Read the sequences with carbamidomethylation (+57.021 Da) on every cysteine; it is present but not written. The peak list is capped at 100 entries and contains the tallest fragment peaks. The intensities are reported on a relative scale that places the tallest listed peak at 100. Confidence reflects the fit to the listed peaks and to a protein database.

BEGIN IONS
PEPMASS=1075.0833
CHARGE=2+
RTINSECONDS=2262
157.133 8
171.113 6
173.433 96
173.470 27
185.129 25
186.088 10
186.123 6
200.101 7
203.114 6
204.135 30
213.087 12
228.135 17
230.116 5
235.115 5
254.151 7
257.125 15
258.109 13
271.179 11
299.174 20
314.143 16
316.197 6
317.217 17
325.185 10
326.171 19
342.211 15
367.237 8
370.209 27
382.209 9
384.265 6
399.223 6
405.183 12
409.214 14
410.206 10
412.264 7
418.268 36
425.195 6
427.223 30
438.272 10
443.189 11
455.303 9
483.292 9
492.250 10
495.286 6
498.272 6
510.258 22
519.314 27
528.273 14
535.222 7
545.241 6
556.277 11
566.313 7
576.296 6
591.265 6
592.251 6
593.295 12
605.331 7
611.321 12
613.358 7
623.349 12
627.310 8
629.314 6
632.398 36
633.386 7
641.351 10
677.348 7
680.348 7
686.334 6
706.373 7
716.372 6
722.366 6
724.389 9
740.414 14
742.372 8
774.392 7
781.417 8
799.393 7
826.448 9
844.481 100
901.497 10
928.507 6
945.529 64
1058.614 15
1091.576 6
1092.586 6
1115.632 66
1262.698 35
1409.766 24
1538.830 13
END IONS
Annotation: y2 +GK = 204.14, y3 +L = 317.22, y4 +T = 418.27, y5 +T = 519.31, y6 +L = 632.40, y8 +PD = 844.48, y9 +T = 945.53, y10 +I = 1058.61, y11 +G = 1115.63, y12 +F = 1262.70, y13 +F = 1409.77, y14 +E = 1538.83, b2 +LA = 185.13, b6 = 483.29, y2-H2O = 186.12, y9-NH3 = 928.51, y12-NH3^2+ = 623.35, a2 = 157.13, GGA internal = 186.09, LGG internal = 228.14, GAQ internal = 257.13, ALGG internal = 299.17, PDL internal = 326.17, PDLTTL internal = 641.35
Candidate: LALGGAQEFFGITPDLTTLGK
Match probability: 99%
PTMs: none | Explained intensity: 47% | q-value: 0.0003 | Species: Fusobacterium nucleatum | Observed mass: 2148.152 Da

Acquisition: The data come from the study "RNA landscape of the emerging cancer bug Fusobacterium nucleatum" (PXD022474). Species of origin: Fusobacterium nucleatum subsp. nucleatum ATCC 23726. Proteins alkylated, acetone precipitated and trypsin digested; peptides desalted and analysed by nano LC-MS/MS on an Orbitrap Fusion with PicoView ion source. Recorded for this sample: strain: ATCC 23726. Protease for the digest: trypsin. Instrument = Orbitrap Fusion; fragmentation = HCD.